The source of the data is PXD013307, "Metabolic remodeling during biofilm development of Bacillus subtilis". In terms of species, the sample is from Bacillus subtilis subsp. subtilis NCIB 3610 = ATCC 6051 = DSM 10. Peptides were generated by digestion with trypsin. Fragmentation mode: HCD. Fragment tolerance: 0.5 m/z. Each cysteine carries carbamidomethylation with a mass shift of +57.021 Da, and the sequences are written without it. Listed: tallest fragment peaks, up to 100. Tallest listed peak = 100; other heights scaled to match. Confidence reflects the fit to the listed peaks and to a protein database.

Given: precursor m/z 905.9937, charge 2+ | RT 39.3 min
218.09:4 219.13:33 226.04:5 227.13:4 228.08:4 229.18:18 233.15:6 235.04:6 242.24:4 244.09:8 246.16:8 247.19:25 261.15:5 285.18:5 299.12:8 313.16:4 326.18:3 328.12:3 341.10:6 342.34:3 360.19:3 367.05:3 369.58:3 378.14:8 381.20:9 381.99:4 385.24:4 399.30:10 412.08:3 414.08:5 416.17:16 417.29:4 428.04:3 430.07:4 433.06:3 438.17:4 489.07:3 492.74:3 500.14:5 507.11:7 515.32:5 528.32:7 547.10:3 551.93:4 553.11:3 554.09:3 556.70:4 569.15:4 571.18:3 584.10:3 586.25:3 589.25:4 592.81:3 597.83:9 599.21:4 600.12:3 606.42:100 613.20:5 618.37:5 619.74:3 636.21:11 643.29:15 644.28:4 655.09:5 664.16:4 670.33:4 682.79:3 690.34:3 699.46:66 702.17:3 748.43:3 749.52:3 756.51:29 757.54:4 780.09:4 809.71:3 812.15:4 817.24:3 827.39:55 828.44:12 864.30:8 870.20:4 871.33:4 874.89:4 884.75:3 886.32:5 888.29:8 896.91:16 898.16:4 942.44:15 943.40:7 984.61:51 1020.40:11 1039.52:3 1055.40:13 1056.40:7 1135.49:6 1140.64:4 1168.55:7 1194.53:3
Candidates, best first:
  AVQDADRLDAIGAVGIAR - 99%
Mods: none
Formula: C76H131N25O26
Mass error: +1.7 ppm
Explained intensity: 47%
Cleavages seen: 11 of 17
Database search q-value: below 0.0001
Precursor neutral mass: 1809.973 Da
Peaks accounted for: 228.08 -> y2-H2O; 246.16 -> y2; 299.12 -> b3; 341.10 -> y3-H2O; 414.08 -> b4; 416.17 -> y4; 417.29 -> y4 isotope; 515.32 -> y5; 586.25 -> y6; 606.42 -> y12^2+; 643.29 -> y7; 644.28 -> y7 isotope; 699.46 -> y14^2+; 756.51 -> y8; 757.54 -> y8 isotope; 827.39 -> y9; 828.44 -> y9 isotope; 896.91 -> prec-H2O^2+; 942.44 -> y10; 943.40 -> y10 isotope; 1055.40 -> b10; 1056.40 -> b10 isotope; 1168.55 -> b11